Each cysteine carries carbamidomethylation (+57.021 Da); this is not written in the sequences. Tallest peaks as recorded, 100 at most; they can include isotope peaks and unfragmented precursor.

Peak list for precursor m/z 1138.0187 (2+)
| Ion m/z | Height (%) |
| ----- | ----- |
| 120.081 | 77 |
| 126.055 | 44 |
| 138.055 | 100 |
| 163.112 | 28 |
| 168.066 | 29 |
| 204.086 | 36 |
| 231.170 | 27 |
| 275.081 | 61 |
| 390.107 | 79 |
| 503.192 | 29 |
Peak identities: y2 231.170, b2 275.081, b3 390.107, b4 503.192, imm(F) 120.081
Interpretation: NCDLFEEVGEYDFQNALIV
Confidence: possible, 60%
Could also be: none

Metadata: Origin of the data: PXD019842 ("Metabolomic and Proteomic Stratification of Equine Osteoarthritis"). Sample origin: Equus caballus. Sample conditions: material: synovial fluid; extract: native (no depletion). The sample was digested using trypsin. Data were collected on Q Exactive.